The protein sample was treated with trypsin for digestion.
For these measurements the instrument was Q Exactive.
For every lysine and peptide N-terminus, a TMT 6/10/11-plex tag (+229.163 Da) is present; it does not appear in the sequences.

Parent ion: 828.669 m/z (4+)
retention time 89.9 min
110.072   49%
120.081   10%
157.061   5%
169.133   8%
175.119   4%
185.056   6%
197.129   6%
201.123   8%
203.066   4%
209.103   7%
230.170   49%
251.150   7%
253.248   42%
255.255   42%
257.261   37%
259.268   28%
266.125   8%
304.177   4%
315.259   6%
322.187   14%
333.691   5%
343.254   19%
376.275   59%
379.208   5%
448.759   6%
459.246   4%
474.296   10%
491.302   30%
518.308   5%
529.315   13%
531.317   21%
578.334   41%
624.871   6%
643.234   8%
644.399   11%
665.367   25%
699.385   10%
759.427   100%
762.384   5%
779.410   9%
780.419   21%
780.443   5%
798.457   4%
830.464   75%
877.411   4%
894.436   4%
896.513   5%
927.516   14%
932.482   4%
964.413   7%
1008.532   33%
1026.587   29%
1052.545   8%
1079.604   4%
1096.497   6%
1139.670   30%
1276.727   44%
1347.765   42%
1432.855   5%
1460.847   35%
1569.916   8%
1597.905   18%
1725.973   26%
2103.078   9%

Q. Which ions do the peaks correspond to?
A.
y1 +K 376.275
y2 +D 491.302
y3 +S 578.334
y4 +S 665.367
y5 +N 779.410
y6 +D 894.436
y8 +SD 1096.497
b1 +L 343.254
b2 +M 474.296
b3 +G 531.317
b4 +L 644.399
b5 +D 759.427
b6 +A 830.464
b7 +P 927.516
b8 +V 1026.587
b9 +L 1139.670
b10 +H 1276.727
b11 +A 1347.765
b12 +L 1460.847
b13 +H 1597.905
b14 +Q 1725.973
b17 +MMD 2103.078
y5-NH3 762.384
y6-NH3 877.411
a1 315.259
a12 1432.855
a13 1569.916
internal PV-CO 169.133
internal SD-H2O 185.056
internal PV 197.129
internal LS 201.123
internal SD 203.066
internal HA 209.103
internal LH 251.150
internal HQ 266.125
internal LHA 322.187
internal LHQ 379.208
internal HALH 459.246
internal PVLHA 518.308
H immonium 110.072
whole tag 230.170

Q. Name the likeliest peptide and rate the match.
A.
1. LMGLDAPVLHALHQMMDLSDDNSSDK | 0.99

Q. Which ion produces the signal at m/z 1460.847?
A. It is b12 at m/z 1460.847: the first 12 residues (LMGLDAPVLHAL), charge 1+.

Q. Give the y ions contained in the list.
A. y1, y2, y3, y4, y5, y6 and y8.

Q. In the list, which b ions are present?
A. b1, b2, b3, b4, b5, b6, b7, b8, b9, b10, b11, b12, b13, b14 and b17.